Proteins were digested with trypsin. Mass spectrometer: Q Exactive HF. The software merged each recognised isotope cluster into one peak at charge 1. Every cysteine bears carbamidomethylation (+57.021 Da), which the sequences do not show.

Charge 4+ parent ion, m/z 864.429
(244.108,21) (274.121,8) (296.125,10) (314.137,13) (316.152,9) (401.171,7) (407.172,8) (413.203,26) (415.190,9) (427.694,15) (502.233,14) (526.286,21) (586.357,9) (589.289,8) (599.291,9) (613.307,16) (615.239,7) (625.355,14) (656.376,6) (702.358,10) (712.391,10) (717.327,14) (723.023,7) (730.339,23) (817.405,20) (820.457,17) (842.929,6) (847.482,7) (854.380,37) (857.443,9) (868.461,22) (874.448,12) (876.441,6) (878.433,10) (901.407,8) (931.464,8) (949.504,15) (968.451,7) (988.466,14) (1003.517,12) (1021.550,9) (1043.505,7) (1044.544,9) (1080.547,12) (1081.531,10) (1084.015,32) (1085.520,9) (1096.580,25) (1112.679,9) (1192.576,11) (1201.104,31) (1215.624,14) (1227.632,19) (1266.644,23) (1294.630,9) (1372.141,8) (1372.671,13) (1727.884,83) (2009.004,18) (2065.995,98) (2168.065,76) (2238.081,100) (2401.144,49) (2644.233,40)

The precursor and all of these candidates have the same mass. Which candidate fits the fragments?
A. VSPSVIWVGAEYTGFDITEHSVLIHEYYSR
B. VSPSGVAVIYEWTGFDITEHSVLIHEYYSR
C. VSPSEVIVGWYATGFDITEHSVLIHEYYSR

C fits best.

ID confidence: 99%
Matched peaks:
- 717.327: y5
- 854.380: y6 +H
- 427.694: y6 2+
- 1080.547: y8 +LI
- 1266.644: y10 +SV
- 702.358: y11 2+ +H
- 817.405: y13 2+ +TE
- 931.464: y15 2+ +DI
- 2009.004: y16 +F
- 2065.995: y17 +G
- 1084.015: y18 2+ +T
- 723.023: y18 3+
- 2238.081: y19 +A
- 2401.144: y20 +Y
- 2644.233: y22 +GW
- 1372.141: y23 2+ +V
- 712.391: b7
- 868.461: b9 +VG
- 1192.576: y20-NH3 2+
- 244.108: internal GW
- 296.125: internal PSE-H2O
- 314.137: internal PSE
- 316.152: internal SEV
- 407.172: internal GWY
- 413.203: internal PSEV
- 526.286: internal PSEVI
- 625.355: internal PSEVIV